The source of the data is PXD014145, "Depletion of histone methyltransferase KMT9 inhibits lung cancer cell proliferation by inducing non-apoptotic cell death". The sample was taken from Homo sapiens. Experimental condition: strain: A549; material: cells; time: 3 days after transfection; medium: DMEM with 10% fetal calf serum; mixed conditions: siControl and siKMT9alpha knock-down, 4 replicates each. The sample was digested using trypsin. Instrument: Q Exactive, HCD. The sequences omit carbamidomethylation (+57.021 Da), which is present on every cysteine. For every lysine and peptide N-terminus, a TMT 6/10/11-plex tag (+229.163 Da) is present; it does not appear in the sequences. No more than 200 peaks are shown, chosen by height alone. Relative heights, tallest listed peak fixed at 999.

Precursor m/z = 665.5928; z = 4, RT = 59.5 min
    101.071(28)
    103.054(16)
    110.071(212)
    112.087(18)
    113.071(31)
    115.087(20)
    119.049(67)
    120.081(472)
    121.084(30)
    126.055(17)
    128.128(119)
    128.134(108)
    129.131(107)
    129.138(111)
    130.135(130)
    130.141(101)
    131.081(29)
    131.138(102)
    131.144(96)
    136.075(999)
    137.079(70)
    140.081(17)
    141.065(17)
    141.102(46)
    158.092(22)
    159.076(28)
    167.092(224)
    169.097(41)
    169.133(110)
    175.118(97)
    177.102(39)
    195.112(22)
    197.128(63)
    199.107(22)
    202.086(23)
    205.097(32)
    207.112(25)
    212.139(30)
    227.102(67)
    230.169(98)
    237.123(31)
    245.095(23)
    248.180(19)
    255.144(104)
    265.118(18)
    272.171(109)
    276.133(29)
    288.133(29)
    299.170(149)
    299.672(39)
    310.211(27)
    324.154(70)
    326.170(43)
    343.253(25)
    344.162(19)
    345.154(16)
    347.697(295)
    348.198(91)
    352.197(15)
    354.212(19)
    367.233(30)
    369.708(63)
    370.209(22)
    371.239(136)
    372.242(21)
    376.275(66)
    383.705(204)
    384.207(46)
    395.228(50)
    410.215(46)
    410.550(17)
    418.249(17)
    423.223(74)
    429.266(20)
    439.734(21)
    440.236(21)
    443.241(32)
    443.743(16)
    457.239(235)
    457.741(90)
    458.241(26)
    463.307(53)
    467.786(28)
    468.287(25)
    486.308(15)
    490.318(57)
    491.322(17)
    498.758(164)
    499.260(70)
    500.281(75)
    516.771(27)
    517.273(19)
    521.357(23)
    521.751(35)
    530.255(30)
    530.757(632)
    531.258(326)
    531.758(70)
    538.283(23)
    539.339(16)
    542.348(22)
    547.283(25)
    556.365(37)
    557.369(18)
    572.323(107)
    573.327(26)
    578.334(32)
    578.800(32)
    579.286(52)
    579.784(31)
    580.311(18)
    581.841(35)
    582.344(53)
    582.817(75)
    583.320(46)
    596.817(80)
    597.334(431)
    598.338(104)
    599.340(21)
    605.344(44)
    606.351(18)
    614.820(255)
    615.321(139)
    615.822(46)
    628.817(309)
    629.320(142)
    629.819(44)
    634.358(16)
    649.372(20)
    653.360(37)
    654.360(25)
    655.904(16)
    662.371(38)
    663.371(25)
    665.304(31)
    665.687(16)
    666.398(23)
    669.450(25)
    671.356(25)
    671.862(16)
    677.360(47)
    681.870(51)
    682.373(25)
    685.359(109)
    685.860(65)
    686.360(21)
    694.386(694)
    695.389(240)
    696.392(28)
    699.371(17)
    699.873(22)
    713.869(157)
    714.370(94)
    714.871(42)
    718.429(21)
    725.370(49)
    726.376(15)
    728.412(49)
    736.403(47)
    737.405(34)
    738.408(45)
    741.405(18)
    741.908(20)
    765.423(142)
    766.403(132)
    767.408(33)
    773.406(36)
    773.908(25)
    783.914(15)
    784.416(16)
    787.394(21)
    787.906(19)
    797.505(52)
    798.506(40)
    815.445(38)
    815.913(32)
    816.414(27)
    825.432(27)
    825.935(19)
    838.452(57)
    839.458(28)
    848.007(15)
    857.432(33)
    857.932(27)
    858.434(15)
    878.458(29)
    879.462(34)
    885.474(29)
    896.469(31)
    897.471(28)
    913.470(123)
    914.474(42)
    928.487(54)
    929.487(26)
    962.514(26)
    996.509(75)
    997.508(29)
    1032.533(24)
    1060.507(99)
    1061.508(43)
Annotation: 136.08: imm Y, 694.39: y6, 530.76: b7^2+, 120.08: imm F, 597.33: y5, 531.26: b7^2+ M+1, 628.82: b9^2+, 347.70: y6^2+, 695.39: y6 M+1, 457.24: b6^2+, 110.07: imm H, 383.71: b5^2+, 713.87: b11^2+, 299.17: y5^2+, 765.42: y7, 629.32: b9^2+ M+1, 371.24: y3, 766.40: b5, 130.14: tag reporter, 913.47: b6, 128.13: tag reporter, 129.14: tag reporter, 169.13: internal PV-CO, 272.17: y2, 685.36: b10^2+, 128.13: tag reporter, 129.13: tag reporter, 572.32: b3, 255.14: y2-NH3, 598.34: y5 M+1, 131.14: tag reporter, 130.14: tag reporter, 1060.51: b7, 230.17: tag ion, 175.12: y1, 131.14: tag reporter, 714.37: b11^2+ M+1, 348.20: y6^2+ M+1, 457.74: b6^2+ M+1, 996.51: b7-CH4SO, 500.28: y4, 423.22: internal PPEV, 137.08: imm Y M+1, 531.76: b7^2+ M+2, 324.15: internal PPE, 227.10: internal PE, 685.86: b10^2+ M+1, 197.13: internal PV, 928.49: y8, 579.29: b8^2+, 677.36: y6-NH3, 384.21: b5^2+ M+1, 141.10: internal AP-CO, 738.41: a5, 629.82: b9^2+ M+2, 1061.51: b7 M+1, 326.17: internal PEV, 714.87: b11^2+ M+2, 914.47: b6 M+1, 169.10: internal AP, 299.67: y5^2+ M+1, 177.10: internal GF-CO, 521.75: b7-H2O^2+, 767.41: b5 M+1, 857.43: b14-H2O^2+, 205.10: internal GF, 815.91: b13^2+, 237.12: internal TY-CO, 579.78: b8^2+ M+1, 121.08: imm F M+1, 367.23: internal PVLG, 131.08: internal GT-CO, 885.47: a6, 997.51: b7-CH4SO M+1, 159.08: internal GT, 696.39: y6 M+2, 310.21: internal PVL, 816.41: b13^2+ M+1, 857.93: b14-H2O^2+ M+1, 929.49: y8 M+1, 458.24: b6^2+ M+2, 573.33: b3 M+1, 343.25: b1, 245.10: internal M[+15.9949]P, 199.11: internal PE-CO, 195.11: internal PP, 158.09: y1-NH3, 686.36: b10^2+ M+2, 372.24: y3 M+1, 599.34: y5 M+2, 344.16: internal M[+15.9949]PV, 354.21: y3-NH3, 265.12: internal TY, 580.31: y5-NH3, 112.09: imm R-NH3, 141.07: internal GT-H2O, 858.43: b14-H2O^2+ M+2
Sequence: LNDGHFM[+15.9949]PVLGFGTYAPPEVPR, probability 0.99
Elemental formula: C120[13C]4H184N29[15N]O33S; Precursor mass error: -1.7 ppm; Intensity explained: 73%; Cleavages seen: 18 of 21; Precursor neutral mass: 2658.342 Da